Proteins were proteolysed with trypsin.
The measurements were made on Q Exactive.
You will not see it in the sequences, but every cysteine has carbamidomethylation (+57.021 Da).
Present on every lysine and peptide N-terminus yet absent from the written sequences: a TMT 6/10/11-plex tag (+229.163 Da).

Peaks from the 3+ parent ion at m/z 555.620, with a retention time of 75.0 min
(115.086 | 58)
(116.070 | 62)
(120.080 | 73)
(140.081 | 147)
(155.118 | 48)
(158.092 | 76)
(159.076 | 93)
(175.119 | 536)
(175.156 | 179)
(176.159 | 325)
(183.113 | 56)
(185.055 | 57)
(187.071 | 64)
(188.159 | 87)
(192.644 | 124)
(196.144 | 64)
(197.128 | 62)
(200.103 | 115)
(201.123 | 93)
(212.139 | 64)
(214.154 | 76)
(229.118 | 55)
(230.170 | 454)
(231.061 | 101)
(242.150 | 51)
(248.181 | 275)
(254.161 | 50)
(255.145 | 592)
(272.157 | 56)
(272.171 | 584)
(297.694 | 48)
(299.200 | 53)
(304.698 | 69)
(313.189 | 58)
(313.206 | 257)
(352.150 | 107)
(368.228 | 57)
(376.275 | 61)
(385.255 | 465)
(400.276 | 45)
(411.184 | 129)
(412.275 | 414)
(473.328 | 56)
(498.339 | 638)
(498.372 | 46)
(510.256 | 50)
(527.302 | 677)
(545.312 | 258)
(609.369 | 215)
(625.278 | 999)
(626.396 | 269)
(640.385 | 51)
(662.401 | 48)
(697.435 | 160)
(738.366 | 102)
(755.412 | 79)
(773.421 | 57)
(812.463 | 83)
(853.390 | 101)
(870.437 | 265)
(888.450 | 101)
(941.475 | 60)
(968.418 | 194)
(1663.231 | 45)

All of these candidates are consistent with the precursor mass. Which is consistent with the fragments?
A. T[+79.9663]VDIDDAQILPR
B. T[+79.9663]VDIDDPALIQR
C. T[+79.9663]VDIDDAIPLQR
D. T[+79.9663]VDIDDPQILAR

A
b and y ions matched in the spectrum: 13 for A, 9 for B, 10 for C and 9 for D.

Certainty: 99%
Ions assigned: 158.09 y1-NH3+, 159.08 int DA-CO, 175.12 y1+, 187.07 int DA, 200.10 int AQ, 201.12 int DI-CO, 214.15 int QI-CO, 229.12 int DI, 230.17 cleaved tag, 231.06 int DD, 242.15 int QI, 254.16 y2-H2O+, 255.15 y2-NH3+, 272.17 y2+, 313.19 int AQI, 368.23 y3-NH3+, 385.26 y3+, 411.18 b1+, 412.28 b2-H3PO4+, 498.34 y4+, 510.26 b2+, 527.30 b3-H3PO4+, 609.37 y5-NH3+, 625.28 b3+, 626.40 y5+, 640.39 b4-H3PO4+, 697.44 y6+, 738.37 b4+, 755.41 b5-H3PO4+, 812.46 y7+, 853.39 b5+, 870.44 b6-H3PO4+, 941.48 b7-H3PO4+, 968.42 b6+